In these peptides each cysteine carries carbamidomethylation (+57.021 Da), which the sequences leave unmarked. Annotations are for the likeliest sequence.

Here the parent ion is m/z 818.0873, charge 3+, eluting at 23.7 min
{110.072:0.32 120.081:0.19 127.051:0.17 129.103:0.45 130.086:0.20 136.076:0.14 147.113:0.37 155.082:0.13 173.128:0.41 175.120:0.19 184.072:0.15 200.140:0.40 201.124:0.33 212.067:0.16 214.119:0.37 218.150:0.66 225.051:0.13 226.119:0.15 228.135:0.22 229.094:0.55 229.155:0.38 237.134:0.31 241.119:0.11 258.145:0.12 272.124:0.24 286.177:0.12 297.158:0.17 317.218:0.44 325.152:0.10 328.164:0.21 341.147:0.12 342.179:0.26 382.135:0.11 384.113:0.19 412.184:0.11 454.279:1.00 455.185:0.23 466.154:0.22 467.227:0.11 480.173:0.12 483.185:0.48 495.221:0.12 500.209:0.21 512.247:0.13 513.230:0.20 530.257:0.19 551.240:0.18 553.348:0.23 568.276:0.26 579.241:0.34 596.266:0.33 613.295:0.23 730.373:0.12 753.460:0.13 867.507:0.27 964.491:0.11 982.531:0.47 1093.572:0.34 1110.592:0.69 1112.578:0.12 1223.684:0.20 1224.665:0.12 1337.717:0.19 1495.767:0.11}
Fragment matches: 147.113 y1; 218.150 y2; 317.218 y3; 454.279 y4; 553.348 y5; 753.460 y7; 867.507 y8; 982.531 y9; 1110.592 y10; 1223.684 y11; 1337.717 y12; 272.124 b3; 500.209 b5; 613.295 b6; 129.103 y1-H2O; 130.086 y1-NH3; 200.140 y2-H2O; 201.124 y2-NH3; 1093.572 y10-NH3; 483.185 b5-NH3; 596.266 b6-NH3; 214.119 internal VN; 228.135 internal NI; 229.094 internal NN; 237.134 internal VH; 258.145 internal SIG; 328.164 internal VNN; 342.179 internal NNI; 110.072 imm(H)
Interpretation: GDVNNISIGSGTNIQDNSLVHVAK - 0.99
Formula: C102H170N32O38
Error: +1.9 ppm
Matched intensity: 63%
Measured neutral mass: 2451.240 Da
Order taken from the database: G1-V3, S7-T12, S18-L19

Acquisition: The proteins had been digested by trypsin. Recorded on Q Exactive.